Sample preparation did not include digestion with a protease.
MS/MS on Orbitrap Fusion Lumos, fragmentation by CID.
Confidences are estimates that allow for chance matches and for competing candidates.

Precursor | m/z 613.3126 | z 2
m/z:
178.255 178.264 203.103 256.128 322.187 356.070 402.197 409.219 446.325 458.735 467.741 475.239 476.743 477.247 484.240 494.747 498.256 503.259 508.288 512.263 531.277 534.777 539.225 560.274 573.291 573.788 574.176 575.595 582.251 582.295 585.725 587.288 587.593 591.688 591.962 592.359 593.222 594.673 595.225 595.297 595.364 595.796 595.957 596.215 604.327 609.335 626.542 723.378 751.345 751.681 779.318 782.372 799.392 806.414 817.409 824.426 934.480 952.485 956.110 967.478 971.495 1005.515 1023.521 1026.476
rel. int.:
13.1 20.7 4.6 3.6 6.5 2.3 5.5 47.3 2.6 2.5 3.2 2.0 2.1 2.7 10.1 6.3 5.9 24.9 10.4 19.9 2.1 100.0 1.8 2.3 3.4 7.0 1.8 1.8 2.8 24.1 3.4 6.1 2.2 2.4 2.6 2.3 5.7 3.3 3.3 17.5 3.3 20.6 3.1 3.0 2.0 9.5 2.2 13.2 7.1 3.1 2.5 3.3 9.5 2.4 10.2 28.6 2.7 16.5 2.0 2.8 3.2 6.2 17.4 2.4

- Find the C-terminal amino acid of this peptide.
  R, arginine.

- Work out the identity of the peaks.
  [(322.187, "y2"), (409.219, "y3"), (508.288, "y4"), (609.335, "y5"), (723.378, "y6"), (824.426, "y7"), (952.485, "y8"), (476.743, "y8^2+"), (1023.521, "y9"), (512.263, "y9^2+"), (203.103, "b2"), (402.197, "b4"), (817.409, "b8"), (806.414, "y7-H2O"), (934.480, "y8-H2O"), (467.741, "y8-H2O^2+"), (1005.515, "y9-H2O"), (503.259, "y9-H2O^2+"), (256.128, "b3-H2O"), (799.392, "b8-H2O")]

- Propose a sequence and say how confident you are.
  TTAQTNTVSFR 0.99

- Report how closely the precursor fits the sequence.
  Expected m/z 613.3122; deviation +0.6 ppm.